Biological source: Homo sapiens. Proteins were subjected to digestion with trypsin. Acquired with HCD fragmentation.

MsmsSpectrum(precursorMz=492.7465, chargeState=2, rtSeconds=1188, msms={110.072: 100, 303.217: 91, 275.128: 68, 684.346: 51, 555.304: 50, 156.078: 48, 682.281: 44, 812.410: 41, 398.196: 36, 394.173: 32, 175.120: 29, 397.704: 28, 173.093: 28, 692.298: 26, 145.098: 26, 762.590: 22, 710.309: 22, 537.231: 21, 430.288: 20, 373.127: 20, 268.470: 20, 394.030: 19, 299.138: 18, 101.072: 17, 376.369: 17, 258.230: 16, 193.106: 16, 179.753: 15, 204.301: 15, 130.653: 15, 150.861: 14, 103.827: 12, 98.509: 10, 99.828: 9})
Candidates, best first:
1) TAQEHDKR (99%)
Mods: none; Elemental formula: C39H65N15O15; Theoretical neutral mass: 983.4785 Da; Explained intensity: 60%; Backbone bonds with an ion: 5 of 7; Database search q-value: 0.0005; Protein: Vacuolar protein sorting-associated protein VTA1 homolog (VTA1, Q9NP79); Protein positions: 23-30; Residues the ladder does not order: T1-A2, H5-D6
Annotated peaks: 175.120 is y1+; 303.217 is y2+; 555.304 is y4+; 684.346 is y5+; 812.410 is y6+; 173.093 is b2+; 682.281 is b6+; 397.704 is y6-H2O++; 398.196 is y6-NH3++; 275.128 is b5-H2O++; 145.098 is a2+; 101.072 is Q immonium; 110.072 is H immonium